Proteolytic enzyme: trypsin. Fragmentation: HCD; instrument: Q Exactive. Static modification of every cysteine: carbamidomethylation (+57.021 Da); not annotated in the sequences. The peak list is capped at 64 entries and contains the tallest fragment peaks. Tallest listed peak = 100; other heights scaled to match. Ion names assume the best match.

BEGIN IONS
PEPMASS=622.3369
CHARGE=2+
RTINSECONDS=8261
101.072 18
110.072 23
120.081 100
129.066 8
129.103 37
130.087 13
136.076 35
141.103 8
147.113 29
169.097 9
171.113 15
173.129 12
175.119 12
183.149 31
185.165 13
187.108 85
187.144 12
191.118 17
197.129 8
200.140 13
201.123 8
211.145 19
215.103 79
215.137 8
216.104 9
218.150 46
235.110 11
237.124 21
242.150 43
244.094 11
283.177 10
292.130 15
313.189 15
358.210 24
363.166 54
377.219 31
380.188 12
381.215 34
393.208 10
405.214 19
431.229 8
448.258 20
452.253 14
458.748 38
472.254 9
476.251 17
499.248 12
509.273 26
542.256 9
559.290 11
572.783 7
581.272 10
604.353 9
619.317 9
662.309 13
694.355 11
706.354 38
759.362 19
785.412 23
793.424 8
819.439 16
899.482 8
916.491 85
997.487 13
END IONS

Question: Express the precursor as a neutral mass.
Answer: Evaluating 2 × (m/z − 1.00728) gives 1242.659 Da.

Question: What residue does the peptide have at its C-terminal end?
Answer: Lysine, written K.

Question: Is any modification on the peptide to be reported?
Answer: No reportable modification.

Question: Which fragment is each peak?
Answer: y1 (147.113), y3 (358.210), y4 (472.254), y5 (619.317), y6 (706.354), y7 (819.439), y8 (916.491), y8++ (458.748), b2 (215.103), y1-H2O (129.103), y1-NH3 (130.087), a2 (187.108), internal PLSFN (559.290), imm(F) (120.081), b2 M+1 (216.104)

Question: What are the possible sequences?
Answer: DVLPLSFNPNK
ID confidence: 0.99
Other contenders: nothing close

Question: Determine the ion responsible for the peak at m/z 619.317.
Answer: Peak at m/z 619.317, assigned y5: the last 5 residues (FNPNK), charge 1+.

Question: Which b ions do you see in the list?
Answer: b2.

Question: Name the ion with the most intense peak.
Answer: The annotation at m/z 120.081 is imm(F), which stands for the immonium ion of phenylalanine.